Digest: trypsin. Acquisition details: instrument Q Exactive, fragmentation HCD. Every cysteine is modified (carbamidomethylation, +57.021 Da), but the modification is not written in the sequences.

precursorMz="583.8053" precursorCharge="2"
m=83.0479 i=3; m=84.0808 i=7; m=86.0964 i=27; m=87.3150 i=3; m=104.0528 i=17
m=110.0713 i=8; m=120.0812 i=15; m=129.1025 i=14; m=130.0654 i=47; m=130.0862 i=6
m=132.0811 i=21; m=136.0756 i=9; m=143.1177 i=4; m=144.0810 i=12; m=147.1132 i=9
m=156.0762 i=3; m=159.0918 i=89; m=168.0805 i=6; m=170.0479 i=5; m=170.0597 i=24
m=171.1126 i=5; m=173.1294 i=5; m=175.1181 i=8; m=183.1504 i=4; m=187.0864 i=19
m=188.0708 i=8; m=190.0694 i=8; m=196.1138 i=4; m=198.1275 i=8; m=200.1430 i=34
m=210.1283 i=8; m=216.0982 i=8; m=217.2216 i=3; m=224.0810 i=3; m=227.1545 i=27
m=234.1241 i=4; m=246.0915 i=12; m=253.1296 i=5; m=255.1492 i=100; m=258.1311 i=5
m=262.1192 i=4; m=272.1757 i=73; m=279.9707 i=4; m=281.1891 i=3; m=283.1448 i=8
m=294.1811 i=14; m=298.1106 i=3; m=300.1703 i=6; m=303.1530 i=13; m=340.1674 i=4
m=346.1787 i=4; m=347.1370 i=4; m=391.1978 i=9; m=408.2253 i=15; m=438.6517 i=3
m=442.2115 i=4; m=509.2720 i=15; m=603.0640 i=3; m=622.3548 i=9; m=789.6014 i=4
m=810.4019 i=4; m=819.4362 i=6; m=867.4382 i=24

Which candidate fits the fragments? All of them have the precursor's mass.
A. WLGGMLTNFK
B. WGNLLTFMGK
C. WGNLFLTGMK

Candidate A, WLGGMLTNFK. Matched b and y ions: 7 for A, 1 for B and 1 for C.

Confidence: very strong, 99%
Explained peaks:
mz,ion
147.1132,y1
294.1811,y2
408.2253,y3
509.2720,y4
622.3548,y5
867.4382,y8
300.1703,b2
129.1025,y1-H2O
130.0862,y1-NH3
391.1978,y3-NH3
272.1757,a2
246.0915,internal GGM
346.1787,internal MLT
84.0808,imm K-NH3
86.0964,imm L/I
104.0528,imm M
120.0812,imm F
159.0918,imm W